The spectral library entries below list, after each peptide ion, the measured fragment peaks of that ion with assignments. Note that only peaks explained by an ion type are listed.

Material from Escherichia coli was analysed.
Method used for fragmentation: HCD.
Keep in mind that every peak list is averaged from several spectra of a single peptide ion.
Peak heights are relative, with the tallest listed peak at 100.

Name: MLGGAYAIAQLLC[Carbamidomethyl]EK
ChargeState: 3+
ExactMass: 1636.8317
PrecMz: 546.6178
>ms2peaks
129.102 ... 20 = y_1-H2O+
130.086 ... 11 = y_1-NH3+
133.043 ... 13 = imm(C(cam))
136.076 ... 51 = imm(Y)
147.113 ... 26 = y_1+
186.087 ... 9 = int. GGA
200.103 ... 43 = int. AQ
217.137 ... 86 = a_2+
242.150 ... 8 = int. QL
245.132 ... 18 = b_2+
258.145 ... 21 = y_2-H2O+
274.122 ... 9 = int. LC[Carbamidomethyl]
276.156 ... 21 = y_2+
290.081 ... 15 = int. C[Carbamidomethyl]E
299.171 ... 9 = int. LGGA
349.151 ... 11 = int. GGAY
363.168 ... 6 = int. GAYA
386.705 ... 16 = y_6-H2O++
402.218 ... 7 = a_5+
403.165 ... 8 = int. LC[Carbamidomethyl]E
418.175 ... 7 = y_3-H2O+
419.161 ... 6 = y_3-NH3+
430.212 ... 15 = b_5+
436.186 ... 100 = y_3+
549.270 ... 97 = y_4+
565.280 ... 13 = a_6+
593.274 ... 25 = b_6+
636.318 ... 24 = a_7+
662.355 ... 85 = y_5+
664.312 ... 63 = b_7+
772.402 ... 13 = y_6-H2O+
773.388 ... 48 = y_6-NH3+
790.413 ... 45 = y_6+
861.450 ... 94 = y_7+
974.535 ... 19 = y_8+
1045.568 ... 12 = y_9+
Estimated confidence: 99%